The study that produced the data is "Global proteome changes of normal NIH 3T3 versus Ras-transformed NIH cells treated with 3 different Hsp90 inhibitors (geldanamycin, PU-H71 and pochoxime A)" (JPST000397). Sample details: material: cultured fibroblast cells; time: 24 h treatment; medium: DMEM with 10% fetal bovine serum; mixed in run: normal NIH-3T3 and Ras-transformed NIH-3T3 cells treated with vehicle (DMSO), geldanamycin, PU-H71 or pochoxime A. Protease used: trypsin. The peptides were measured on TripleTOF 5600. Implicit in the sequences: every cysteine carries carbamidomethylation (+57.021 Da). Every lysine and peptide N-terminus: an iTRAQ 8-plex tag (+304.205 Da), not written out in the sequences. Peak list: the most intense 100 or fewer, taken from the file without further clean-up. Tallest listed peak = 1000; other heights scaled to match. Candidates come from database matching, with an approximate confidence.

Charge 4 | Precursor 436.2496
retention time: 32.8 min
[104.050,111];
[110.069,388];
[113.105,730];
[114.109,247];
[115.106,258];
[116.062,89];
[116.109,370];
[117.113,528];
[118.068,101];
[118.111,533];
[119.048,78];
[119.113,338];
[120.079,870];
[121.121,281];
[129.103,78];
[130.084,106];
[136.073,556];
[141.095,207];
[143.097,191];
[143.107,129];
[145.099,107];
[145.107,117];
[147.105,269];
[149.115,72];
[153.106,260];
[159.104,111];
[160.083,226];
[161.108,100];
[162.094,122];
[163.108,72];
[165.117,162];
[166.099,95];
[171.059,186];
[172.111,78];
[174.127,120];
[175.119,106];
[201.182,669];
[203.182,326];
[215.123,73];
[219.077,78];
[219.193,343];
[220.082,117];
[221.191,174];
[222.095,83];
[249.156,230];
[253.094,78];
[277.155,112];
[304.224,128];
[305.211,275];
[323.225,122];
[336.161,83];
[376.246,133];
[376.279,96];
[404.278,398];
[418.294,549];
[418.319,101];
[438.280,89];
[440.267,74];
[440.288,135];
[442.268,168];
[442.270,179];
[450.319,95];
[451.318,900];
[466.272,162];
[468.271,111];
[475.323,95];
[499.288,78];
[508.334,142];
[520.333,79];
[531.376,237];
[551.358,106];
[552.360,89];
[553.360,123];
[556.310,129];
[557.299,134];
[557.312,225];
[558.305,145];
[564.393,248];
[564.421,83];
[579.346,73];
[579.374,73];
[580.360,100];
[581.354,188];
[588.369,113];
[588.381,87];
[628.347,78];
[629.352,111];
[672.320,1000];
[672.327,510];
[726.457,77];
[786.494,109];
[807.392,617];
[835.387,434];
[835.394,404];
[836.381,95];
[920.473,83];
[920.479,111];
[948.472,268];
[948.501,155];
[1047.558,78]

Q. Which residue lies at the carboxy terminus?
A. The residue is lysine (K).

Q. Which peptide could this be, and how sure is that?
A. {"HDDYLVMLK": "99%"}

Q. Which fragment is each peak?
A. 451.318 is y1, 113.105 is reporter, 807.392 is a4, 136.073 is imm Y, 118.111 is reporter, 117.113 is reporter, 672.327 is b3, 835.387 is b4, 110.069 is imm H, 116.109 is reporter, 119.113 is reporter, 121.121 is reporter, 305.211 is cleaved tag, 948.472 is b5, 115.106 is reporter, 564.393 is y2, 114.109 is reporter, 442.270 is b1, 557.299 is b2, 920.479 is a5